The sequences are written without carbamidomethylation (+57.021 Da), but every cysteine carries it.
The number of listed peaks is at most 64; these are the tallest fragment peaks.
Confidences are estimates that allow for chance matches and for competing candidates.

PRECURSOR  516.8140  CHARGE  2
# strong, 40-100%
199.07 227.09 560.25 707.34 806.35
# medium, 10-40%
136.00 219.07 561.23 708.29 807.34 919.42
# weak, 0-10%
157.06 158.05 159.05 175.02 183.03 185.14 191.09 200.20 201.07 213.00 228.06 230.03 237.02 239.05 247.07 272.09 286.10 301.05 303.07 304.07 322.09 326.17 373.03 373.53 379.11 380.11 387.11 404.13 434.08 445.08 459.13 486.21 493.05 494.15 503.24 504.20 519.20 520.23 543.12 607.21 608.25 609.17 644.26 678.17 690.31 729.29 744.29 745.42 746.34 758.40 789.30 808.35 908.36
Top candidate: LLVFGVTQR
Confidence: 99%
Modified residues: none
Molecular formula: C48H81N13O12
Precursor mass error: +0.7 ppm
Backbone bonds with an ion: 8 of 8
Precursor neutral mass: 1031.613 Da
Stretches of unproven order: none
What each peak is:
| m/z | ion |
|---|---|
| 707.34 | y6 |
| 806.35 | y7 |
| 560.25 | y5 |
| 199.07 | a2 |
| 227.09 | b2 |
| 708.29 | y6 isotope |
| 807.34 | y7 isotope |
| 561.23 | y5 isotope |
| 919.42 | y8 |
| 404.13 | y3 |
| 175.02 | y1 |
| 387.11 | y3-NH3 |
| 503.24 | y4 |
| 286.10 | y2-NH3 |
| 690.31 | y6-NH3 |
| 789.30 | y7-NH3 |
| 326.17 | b3 |
| 158.05 | y1-NH3 |
| 303.07 | y2 |
| 157.06 | y1-H2O |
| 486.21 | y4-NH3 |

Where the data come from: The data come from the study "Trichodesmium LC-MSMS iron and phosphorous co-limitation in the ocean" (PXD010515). The sample material stems from Trichodesmium erythraeum IMS101. Sample details: strain: IMS101. Enzyme used for proteolysis: trypsin. Run on Orbitrap Fusion. Fragment masses are of low resolution, good to about 0.5 m/z.